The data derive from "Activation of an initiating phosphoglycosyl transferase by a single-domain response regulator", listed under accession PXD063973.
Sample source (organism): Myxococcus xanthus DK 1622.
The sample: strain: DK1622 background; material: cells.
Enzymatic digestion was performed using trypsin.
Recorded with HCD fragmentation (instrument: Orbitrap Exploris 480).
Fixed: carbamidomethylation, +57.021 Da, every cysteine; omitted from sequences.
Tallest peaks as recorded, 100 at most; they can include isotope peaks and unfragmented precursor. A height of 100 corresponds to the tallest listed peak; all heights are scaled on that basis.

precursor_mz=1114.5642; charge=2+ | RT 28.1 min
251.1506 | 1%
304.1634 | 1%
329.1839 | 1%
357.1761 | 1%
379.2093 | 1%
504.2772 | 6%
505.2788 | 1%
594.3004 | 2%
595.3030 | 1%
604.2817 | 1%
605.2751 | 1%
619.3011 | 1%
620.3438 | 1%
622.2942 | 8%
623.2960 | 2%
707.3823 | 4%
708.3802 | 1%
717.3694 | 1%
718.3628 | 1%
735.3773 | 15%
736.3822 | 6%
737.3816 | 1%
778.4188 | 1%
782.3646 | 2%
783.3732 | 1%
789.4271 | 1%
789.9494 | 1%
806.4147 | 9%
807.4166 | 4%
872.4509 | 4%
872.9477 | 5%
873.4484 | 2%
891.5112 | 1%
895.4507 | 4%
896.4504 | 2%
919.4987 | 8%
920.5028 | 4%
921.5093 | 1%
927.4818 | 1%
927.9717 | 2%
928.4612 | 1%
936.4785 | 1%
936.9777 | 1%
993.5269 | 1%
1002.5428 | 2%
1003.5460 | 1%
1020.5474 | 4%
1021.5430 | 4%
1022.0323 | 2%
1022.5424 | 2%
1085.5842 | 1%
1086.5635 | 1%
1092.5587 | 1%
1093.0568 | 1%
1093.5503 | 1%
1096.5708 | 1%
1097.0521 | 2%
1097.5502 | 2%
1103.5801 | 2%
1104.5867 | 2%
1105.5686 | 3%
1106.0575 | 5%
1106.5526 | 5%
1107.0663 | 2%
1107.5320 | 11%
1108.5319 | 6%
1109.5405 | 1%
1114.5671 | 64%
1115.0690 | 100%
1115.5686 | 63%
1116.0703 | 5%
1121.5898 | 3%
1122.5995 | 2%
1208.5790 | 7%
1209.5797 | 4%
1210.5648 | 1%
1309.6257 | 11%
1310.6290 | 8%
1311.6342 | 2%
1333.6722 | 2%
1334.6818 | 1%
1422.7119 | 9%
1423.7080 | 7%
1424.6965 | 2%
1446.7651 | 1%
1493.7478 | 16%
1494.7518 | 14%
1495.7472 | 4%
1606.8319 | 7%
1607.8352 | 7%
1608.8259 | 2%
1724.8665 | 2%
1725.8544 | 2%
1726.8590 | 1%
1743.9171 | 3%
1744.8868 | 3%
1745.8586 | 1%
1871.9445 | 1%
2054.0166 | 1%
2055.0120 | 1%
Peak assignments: int(HL) 251.1506 | y2 304.1634 | a4 329.1839 | b4 357.1761 | int(IQH) 379.2093 | y4 504.2772 | y4 iso1 505.2788 | a6 594.3004 | a6 iso1 595.3030 | b6-H2O 604.2817 | b6-NH3 605.2751 | y5 619.3011 | b6 622.2942 | b6 iso1 623.2960 | a7 707.3823 | a7 iso1 708.3802 | b7-H2O 717.3694 | b7 735.3773 | b7 iso1 736.3822 | b7 iso2 737.3816 | a8 778.4188 | y6 782.3646 | y6 iso1 783.3732 | b8 806.4147 | b8 iso1 807.4166 | y15^2 872.4509 | y15^2 iso1 872.9477 | y15^2 iso2 873.4484 | y7 895.4507 | y7 iso1 896.4504 | b9 919.4987 | b9 iso1 920.5028 | b9 iso2 921.5093 | y16-H2O^2 927.4818 | y16-NH3^2 927.9717 | y16^2 936.4785 | y16^2 iso1 936.9777 | b10-H2O 1002.5428 | b10-H2O iso1 1003.5460 | b10 1020.5474 | y18^2 1021.5430 | b11-H2O 1103.5801 | b11-H2O iso1 1104.5867 | prec-H2O^2 1105.5686 | prec-NH3^2 1106.0575 | prec-NH3^2 iso1 1106.5526 | y9 1107.5320 | y9 iso1 1108.5319 | y9 iso2 1109.5405 | prec^2 1114.5671 | prec^2 iso1 1115.0690 | prec^2 iso2 1115.5686 | prec^2 iso3 1116.0703 | b11 1121.5898 | b11 iso1 1122.5995 | y10 1208.5790 | y10 iso1 1209.5797 | y11 1309.6257 | y11 iso1 1310.6290 | y11 iso2 1311.6342 | b13 1333.6722 | b13 iso1 1334.6818 | y12 1422.7119 | y12 iso1 1423.7080 | b14 1446.7651 | y13 1493.7478 | y13 iso1 1494.7518 | y13 iso2 1495.7472 | y14 1606.8319 | y14 iso1 1607.8352 | y14 iso2 1608.8259 | b16 1724.8665 | y16 1871.9445 | b19 2054.0166 | b19 iso1 2055.0120
Best hit: GEGIQHLALTTPDIYDTVER (0.99)
Mods: none
Molecular formula: C97H154N26O34
Calculated mass: 2227.1121 Da
Precursor error: +0.8 ppm
Share of listed intensity explained: 94%
Cleavages seen: 15 of 19
Protein match: 4-hydroxyphenylpyruvate dioxygenase (hppD, Q1D8M0)
Location: 236-255
Observed mass: 2227.114 Da
Residues whose order the peaks leave open: G1-E2, G3-I4, P12-D13, T17-V18